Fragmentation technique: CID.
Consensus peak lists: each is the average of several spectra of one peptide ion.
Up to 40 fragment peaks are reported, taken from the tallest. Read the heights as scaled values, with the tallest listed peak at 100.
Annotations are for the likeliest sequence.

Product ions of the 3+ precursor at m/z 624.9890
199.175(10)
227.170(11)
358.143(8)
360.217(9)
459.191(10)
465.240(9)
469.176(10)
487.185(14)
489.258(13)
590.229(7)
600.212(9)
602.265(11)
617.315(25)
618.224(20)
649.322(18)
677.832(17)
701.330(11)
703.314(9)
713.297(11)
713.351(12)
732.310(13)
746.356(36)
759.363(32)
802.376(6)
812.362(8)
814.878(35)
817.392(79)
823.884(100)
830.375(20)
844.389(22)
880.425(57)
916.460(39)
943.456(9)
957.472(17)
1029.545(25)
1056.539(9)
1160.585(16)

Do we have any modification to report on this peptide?
None.

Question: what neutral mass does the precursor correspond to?
With 1.00728 as the proton mass, (m/z − 1.00728) × 3 = 1871.945 Da.

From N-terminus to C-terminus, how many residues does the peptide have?
Peptide length = 16 residues.

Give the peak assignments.
360.22 (y3), 489.26 (y4), 617.32 (y5), 746.36 (y6), 817.39 (y7), 916.46 (y8), 1029.55 (y9), 1160.59 (y10), 649.32 (y11^2+), 677.83 (y12^2+), 759.36 (y13^2+), 823.88 (y14^2+), 880.43 (y15^2+), 227.17 (b2), 713.35 (b6), 844.39 (b7), 957.47 (b8), 1056.54 (b9), 814.88 (y14-H2O^2+), 199.18 (a2), 358.14 (int(YGH)), 487.19 (int(EYGH))

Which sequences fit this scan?
LLEYGHMLVAEQENVK
Est. probability: 99%
Other contenders: nothing close

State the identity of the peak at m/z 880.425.
Ion y15^2+ is the peak at m/z 880.425: the last 15 residues (LEYGHMLVAEQENVK), charge 2+.

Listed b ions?
b2, b6, b7, b8 and b9.